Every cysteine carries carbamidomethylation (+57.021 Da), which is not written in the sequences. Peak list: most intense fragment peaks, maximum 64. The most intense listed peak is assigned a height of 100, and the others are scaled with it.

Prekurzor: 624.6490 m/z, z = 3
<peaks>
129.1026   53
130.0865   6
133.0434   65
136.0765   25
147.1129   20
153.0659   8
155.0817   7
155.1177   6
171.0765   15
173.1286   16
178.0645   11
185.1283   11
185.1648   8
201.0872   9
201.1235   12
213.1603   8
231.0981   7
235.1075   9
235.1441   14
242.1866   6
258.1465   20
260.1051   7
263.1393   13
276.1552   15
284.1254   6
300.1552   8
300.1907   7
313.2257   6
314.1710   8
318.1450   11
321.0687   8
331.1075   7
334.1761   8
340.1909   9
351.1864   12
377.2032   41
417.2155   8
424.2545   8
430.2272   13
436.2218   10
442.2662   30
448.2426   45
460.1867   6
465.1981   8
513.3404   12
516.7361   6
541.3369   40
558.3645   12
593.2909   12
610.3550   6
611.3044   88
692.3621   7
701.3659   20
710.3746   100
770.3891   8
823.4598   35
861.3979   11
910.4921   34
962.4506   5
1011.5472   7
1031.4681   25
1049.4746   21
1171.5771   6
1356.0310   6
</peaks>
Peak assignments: [(147.11, "y1"), (276.16, "y2"), (377.20, "y3"), (448.24, "y4"), (611.30, "y5"), (710.37, "y6"), (823.46, "y7"), (910.49, "y8"), (1011.55, "y9"), (1171.58, "y10"), (242.19, "b2"), (313.23, "b3"), (442.27, "b4"), (541.34, "b5"), (701.37, "b6"), (351.19, "b6++"), (861.40, "b7"), (962.45, "b8"), (1049.47, "b9"), (129.10, "y1-H2O"), (130.09, "y1-NH3"), (258.15, "y2-H2O"), (430.23, "y4-H2O"), (593.29, "y5-H2O"), (692.36, "y6-H2O"), (424.25, "b4-H2O"), (1031.47, "b9-H2O"), (516.74, "b9-NH3++"), (513.34, "a5"), (173.13, "internal-SI-CO"), (185.13, "internal-IA"), (185.16, "internal-IV-CO"), (201.09, "internal-AE"), (201.12, "internal-SI"), (213.16, "internal-IV"), (231.10, "internal-TE"), (235.11, "internal-YA"), (235.14, "internal-VY-CO"), (260.11, "internal-VC"), (263.14, "internal-VY"), (300.16, "internal-AEV"), (300.19, "internal-SIV"), (314.17, "internal-IAE"), (321.07, "internal-CC"), (334.18, "internal-VYA"), (460.19, "internal-AEVC"), (465.20, "internal-YATE"), (133.04, "C(cam) immonium"), (136.08, "Y immonium")]
Proposed sequence: KIAEVCCTSIVYATEK 50%; KLAEVCCTSIVYATEK 50%
The sequence fits with Ile and with Leu.
Neutral mass: 1870.925 Da

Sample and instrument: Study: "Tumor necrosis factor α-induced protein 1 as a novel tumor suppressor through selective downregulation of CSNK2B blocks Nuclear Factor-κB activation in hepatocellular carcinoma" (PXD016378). The specimen is from Homo sapiens. Recorded for this sample: strain: MHCC97H; material: cells; genotype: overexpression of Myc-tagged TNFAIP1; treatment: anti-Myc co-immunoprecipitation; extract: anti-Myc pull-down, in-gel tryptic digest. Digestion: trypsin. Spectra were acquired by HCD fragmentation; the instrument was Q Exactive HF-X.